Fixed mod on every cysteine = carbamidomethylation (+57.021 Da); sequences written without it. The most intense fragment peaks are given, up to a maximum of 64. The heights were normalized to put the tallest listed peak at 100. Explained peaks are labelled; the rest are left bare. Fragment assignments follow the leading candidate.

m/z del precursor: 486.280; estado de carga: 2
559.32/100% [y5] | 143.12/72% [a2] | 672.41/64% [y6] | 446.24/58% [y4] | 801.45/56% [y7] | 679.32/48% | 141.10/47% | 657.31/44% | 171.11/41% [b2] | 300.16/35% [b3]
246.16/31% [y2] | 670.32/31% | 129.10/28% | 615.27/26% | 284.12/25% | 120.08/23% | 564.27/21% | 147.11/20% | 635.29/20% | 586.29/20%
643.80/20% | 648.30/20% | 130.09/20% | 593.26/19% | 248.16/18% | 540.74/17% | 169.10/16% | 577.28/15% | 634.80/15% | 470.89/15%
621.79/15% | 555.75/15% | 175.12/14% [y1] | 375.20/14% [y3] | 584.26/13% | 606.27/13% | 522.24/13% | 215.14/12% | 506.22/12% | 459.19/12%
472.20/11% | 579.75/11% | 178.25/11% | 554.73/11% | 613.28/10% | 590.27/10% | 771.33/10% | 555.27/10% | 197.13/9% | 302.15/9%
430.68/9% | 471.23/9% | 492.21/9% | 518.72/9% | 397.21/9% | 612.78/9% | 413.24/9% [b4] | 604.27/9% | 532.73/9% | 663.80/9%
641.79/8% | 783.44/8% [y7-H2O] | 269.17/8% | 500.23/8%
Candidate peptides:
1) GLEILAEAR [99%]
Mods: none
Formula: C42H74N12O14
Calculated monoisotopic mass: 970.5447 Da
From protein: 3-deoxy-D-arabinoheptulosonate-7-phosphate synthase (Moth_1335, Q2RIU1)
Protein positions: 146-154
Measured neutral mass: 970.545 Da
Order not shown by the fragments: G1-L2

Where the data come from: Organism of origin: Moorella thermoacetica ATCC 39073. Sample conditions: strain: ATCC 39073. Proteins were proteolysed with trypsin. The instrument in this experiment was Orbitrap Fusion Lumos; ions were fragmented by HCD.